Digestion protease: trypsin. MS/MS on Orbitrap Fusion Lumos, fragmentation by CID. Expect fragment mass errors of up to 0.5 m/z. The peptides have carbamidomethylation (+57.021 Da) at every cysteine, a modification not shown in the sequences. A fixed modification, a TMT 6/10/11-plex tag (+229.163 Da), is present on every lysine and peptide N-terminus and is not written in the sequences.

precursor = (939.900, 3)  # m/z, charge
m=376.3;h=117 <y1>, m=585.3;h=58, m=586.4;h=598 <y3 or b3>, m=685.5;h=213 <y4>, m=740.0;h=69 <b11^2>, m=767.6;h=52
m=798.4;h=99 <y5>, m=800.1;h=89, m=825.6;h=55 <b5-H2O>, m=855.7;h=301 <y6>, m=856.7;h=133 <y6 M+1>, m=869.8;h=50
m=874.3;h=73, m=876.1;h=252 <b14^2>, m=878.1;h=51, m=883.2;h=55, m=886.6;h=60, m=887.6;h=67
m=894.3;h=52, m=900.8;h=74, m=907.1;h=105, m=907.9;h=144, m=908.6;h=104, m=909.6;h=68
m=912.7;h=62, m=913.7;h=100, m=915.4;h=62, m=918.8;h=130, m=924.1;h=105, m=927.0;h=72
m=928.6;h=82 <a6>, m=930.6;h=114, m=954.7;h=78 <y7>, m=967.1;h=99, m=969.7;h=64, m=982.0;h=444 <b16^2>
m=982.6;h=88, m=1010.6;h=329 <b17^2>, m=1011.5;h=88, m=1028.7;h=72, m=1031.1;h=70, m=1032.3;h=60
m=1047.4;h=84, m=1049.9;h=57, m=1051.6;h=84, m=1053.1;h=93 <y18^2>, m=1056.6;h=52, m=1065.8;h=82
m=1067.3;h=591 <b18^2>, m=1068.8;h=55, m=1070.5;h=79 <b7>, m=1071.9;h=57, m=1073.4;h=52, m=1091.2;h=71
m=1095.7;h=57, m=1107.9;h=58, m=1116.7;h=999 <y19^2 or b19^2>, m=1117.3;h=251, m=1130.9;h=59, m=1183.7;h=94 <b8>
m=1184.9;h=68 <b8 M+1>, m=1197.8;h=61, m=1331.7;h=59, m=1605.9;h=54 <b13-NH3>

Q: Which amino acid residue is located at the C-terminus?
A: Lysine, written K.

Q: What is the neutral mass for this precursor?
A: 2816.678 Da, i.e. (m/z − 1.00728) × 3.

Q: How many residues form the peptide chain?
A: Residue count: 22.

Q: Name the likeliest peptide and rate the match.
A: REAQELNLPVVGSQLVGLVPLK
Probability correct: 99%